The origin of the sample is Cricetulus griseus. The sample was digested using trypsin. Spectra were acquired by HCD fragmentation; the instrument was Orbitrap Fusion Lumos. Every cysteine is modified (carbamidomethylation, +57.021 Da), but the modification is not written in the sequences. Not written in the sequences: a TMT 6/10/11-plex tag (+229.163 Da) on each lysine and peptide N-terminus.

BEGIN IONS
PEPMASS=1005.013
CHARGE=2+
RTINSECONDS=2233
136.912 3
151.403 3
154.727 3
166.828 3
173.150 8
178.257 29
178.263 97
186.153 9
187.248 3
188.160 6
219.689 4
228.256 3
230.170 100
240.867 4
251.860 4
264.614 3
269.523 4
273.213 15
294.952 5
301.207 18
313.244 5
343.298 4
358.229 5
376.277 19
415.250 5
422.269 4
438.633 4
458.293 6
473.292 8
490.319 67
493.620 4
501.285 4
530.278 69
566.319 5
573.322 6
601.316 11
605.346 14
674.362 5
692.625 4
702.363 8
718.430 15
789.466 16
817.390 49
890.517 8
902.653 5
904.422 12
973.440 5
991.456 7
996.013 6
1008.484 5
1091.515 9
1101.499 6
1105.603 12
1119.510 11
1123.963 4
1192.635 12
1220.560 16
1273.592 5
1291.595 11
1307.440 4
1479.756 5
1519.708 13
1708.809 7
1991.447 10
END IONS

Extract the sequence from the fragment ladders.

The precursor ion at m/z 1005.013 carries charge 2+, so its neutral mass is 2008.011 Da.

Start at 19.018 (water plus a proton) and follow the y series from the C-terminus:
y1 376.277: +357.259 = K(+229.16)
y2 490.319: +114.042 = N
y3 605.346: +115.027 = D
y4 718.430: +113.084 = L/I
y5 789.466: +71.036 = A
y6 890.517: +101.051 = T
y8 1105.603: +215.086 = tentatively N + T, or Q + S, order unknown
y9 1192.635: +87.032 = S
y? 1479.756: +287.121 = tentatively T + W, order unknown
y? 1708.809: +229.053 = tentatively D + N, order unknown
Spacing between the final y ion and MH+: 300.21 = A with the terminal +229.16

We read the b series from the N-terminus, starting from a proton (1.007):
b1 301.207: +300.200 = A with the terminal +229.16
b2 358.229: +57.022 = G
b3 415.250: +57.021 = G
b4 530.278: +115.028 = D
b5 601.316: +71.038 = A
b6 702.363: +101.047 = T
b7 817.390: +115.027 = D
b8 904.422: +87.032 = S
b9 991.456: +87.034 = S
b10 1119.510: +128.054 = Q
b11 1220.560: +101.050 = T
b12 1291.595: +71.035 = A
b14 1519.708: +228.113 = tentatively D + L/I, or E + V, or M + P, order unknown
From the last b ion up to MH+ less water: 471.30 = tentatively K(+229.16) + N, order unknown

This spectrum was matched to AGGDATDSSQTALDNK, which has a computed mass of 2008.011 Da. The masses do not tell L from I, so that choice is not read from the ladders.

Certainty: near certain
Peak annotations:
cleaved tag: 230.170
b4: 530.278
y2: 490.319
b7: 817.390
y1: 376.277
b1: 301.207
b11: 1220.560
y5: 789.466
a1: 273.213
y4: 718.430
y3: 605.346
b14: 1519.708
y8: 1105.603
b8: 904.422
y9: 1192.635
b5: 601.316
b12: 1291.595
b10: 1119.510
a10: 1091.515
y6: 890.517
b6: 702.363
y2-17: 473.292
b9: 991.456
y15: 1708.809
precursor-18(2+): 996.013
a5: 573.322
b10-18: 1101.499
b12-18: 1273.592
y12: 1479.756
b2: 358.229
b3: 415.250
b9-18: 973.440